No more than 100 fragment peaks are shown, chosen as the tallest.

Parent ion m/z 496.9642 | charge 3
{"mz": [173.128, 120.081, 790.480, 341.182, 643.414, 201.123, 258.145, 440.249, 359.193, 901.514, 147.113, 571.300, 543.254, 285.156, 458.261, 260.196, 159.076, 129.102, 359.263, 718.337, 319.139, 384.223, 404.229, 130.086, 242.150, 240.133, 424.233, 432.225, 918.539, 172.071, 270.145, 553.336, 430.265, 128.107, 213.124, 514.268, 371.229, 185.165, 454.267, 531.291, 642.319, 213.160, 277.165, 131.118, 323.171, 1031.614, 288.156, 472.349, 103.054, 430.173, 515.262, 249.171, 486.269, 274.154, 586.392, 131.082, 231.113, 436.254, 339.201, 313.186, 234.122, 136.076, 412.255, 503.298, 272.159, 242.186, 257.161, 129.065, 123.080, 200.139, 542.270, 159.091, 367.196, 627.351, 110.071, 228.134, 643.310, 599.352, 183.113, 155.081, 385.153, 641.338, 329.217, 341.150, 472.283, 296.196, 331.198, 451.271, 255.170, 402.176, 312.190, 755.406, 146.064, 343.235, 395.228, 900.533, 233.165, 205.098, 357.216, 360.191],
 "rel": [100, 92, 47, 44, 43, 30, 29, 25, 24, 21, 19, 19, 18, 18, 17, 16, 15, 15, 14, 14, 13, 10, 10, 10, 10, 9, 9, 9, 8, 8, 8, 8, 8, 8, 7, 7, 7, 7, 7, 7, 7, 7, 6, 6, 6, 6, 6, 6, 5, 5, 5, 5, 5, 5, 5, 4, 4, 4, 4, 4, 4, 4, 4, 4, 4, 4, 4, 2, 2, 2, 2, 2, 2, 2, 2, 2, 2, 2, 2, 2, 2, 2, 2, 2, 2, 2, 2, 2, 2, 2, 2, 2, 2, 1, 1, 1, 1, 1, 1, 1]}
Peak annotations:
173.128 → a2
120.081 → imm F
790.480 → y7
341.182 → b4-H2O
643.414 → y6
201.123 → b2
258.145 → internal VSA
440.249 → b5-H2O
359.193 → b4
901.514 → y8-NH3
147.113 → y1
285.156 → internal GNI
458.261 → b5
260.196 → y2
159.076 → internal SA
129.102 → y1-H2O
359.263 → y3
319.139 → internal FGN
384.223 → internal GNIV
130.086 → y1-NH3
242.150 → internal LQ
240.133 → internal VSA-H2O
432.225 → internal FGNI
918.539 → y8
172.071 → internal GN
270.145 → b3-H2O
553.336 → b6-H2O
430.265 → a5
371.229 → internal SAVL
185.165 → internal VL-CO
213.160 → internal VL
288.156 → b3
472.349 → y4
586.392 → y5
131.082 → internal SA-CO
412.255 → internal AVLQ
242.186 → y2-H2O
200.139 → internal NI-CO
228.134 → internal NI
183.113 → b2-H2O
331.198 → a4
205.098 → internal FG
357.216 → internal VSAV
Proposed sequence: TVSAVLQFGNIVLK, probability 0.99
PTMs: none; Molecular formula: C69H117N17O19; Monoisotopic mass: 1487.8712 Da; Precursor mass error: -0.3 ppm; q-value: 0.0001; Measured neutral mass: 1487.871 Da; Order not shown by the fragments: T1-V2

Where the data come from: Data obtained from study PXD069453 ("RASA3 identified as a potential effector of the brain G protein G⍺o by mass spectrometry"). Sample from Mus musculus. Conditions of this sample: material: whole brain lysate immunoprecipitate; treatment: control IgG IP; extract: gel plug in-gel tryptic digest. Proteolysis was carried out with trypsin. The instrument in this experiment was Q Exactive Plus.